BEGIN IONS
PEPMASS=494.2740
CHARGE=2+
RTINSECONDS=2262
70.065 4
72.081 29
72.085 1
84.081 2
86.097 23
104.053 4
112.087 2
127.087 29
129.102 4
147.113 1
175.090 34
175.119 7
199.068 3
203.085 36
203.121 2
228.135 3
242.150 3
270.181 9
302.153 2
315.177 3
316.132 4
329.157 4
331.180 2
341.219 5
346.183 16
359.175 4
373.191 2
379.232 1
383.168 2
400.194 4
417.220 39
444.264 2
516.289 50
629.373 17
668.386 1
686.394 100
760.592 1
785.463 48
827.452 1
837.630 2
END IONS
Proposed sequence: AMVGLVAGGGR
Match confidence: 99%
Mods: none
Elemental formula: C41H74N14O12S
Theoretical neutral mass: 986.5331 Da
Mass error: +0.3 ppm
Bond coverage: 7 of 10
Organism: Schistosoma mansoni
Measured neutral mass: 986.533 Da
Ions assigned: 175.12 is y1, 346.18 is y4, 417.22 is y5, 516.29 is y6, 629.37 is y7, 686.39 is y8, 785.46 is y9, 203.09 is b2, 302.15 is b3, 359.18 is b4, 329.16 is y4-NH3, 400.19 is y5-NH3, 175.09 is a2, 331.18 is a4, 228.14 is internal VAG, 270.18 is internal VGL, 341.22 is internal GLVA, 72.08 is imm. V, 86.10 is imm. L/I, 104.05 is imm. M, 112.09 is imm. R-NH3

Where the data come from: In terms of species, the sample is from Schistosoma mansoni. Experimental condition: material: esophageal fragment; time: adult, 45 days after mouse infection. The proteins underwent trypsin digestion.